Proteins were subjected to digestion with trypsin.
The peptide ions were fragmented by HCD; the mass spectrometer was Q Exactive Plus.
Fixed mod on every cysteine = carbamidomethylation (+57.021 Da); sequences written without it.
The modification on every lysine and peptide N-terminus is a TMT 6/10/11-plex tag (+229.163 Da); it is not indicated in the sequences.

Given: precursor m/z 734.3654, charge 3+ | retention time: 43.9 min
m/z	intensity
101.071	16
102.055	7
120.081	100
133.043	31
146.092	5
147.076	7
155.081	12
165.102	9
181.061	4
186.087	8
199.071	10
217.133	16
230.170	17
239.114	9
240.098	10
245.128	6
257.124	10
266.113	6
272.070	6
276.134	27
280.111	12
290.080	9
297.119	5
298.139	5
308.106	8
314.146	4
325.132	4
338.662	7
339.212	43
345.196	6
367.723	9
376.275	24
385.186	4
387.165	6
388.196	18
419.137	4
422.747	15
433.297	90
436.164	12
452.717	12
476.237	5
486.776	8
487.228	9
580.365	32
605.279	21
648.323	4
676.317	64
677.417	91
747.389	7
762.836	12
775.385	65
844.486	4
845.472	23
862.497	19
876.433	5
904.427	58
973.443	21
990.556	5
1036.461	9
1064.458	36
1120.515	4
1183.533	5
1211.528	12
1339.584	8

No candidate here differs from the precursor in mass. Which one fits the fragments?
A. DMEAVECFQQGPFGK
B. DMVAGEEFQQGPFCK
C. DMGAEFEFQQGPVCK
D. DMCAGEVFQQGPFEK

It's A: DMEAVECFQQGPFGK.

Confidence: very strong
Interpreted peaks: [(376.275, "y1"), (433.297, "y2"), (580.365, "y3"), (677.417, "y4"), (339.212, "y4(2+)"), (367.723, "y5(2+)"), (862.497, "y6"), (990.556, "y7"), (345.196, "b1"), (476.237, "b2"), (605.279, "b3"), (676.317, "b4"), (775.385, "b5"), (904.427, "b6"), (1064.458, "b7"), (1211.528, "b8"), (1339.584, "b9"), (845.472, "y6-NH3"), (648.323, "a4"), (747.389, "a5"), (876.433, "a6"), (1036.461, "a7"), (1183.533, "a8"), (155.081, "internal GP"), (186.087, "internal QG"), (217.133, "internal PF-CO"), (245.128, "internal PF"), (257.124, "internal QQ"), (272.070, "internal EC-H2O"), (276.134, "internal FQ"), (280.111, "internal CF-CO"), (290.080, "internal EC"), (308.106, "internal CF"), (314.146, "internal QQG"), (436.164, "internal CFQ"), (101.071, "Q immonium"), (102.055, "E immonium"), (120.081, "F immonium"), (133.043, "C(cam) immonium"), (230.170, "whole tag")]